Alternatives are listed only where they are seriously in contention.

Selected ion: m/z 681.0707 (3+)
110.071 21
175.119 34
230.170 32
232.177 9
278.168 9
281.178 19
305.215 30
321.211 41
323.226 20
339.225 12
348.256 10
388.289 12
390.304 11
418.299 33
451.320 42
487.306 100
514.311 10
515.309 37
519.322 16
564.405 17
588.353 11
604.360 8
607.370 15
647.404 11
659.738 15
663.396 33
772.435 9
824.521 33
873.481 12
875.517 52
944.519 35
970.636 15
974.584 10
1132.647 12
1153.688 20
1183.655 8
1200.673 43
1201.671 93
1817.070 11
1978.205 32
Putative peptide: (tmtpro)-K(tmtpro)GM(ox)FEPYLK(tmtpro)
Assignment confidence: probable, 90%
Precursor mass error: +0.2 ppm
Intensity explained: 20%
Bond coverage: 3 of 8
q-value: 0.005
Protein match: AP-3 complex subunit beta-1 (Ap3b1, Q9Z1T1)
Location: 366-374
Taxon: Mus musculus
Neutral mass: 2040.190 Da
Identified fragments:
intact tag: 305.215
y1: 451.320
y2: 564.405
precursor-64(3+): 659.738
y4: 824.521
b5-64: 1153.688
b5-17: 1200.673

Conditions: Species sampled: Mus musculus. Sample conditions: strain: C57BL/6J; genotype: wild type; mixed in run: ages 6, 15, 24 and 30 months. The digest was prepared with trypsin. Measurements were performed with Orbitrap Fusion Lumos as the instrument.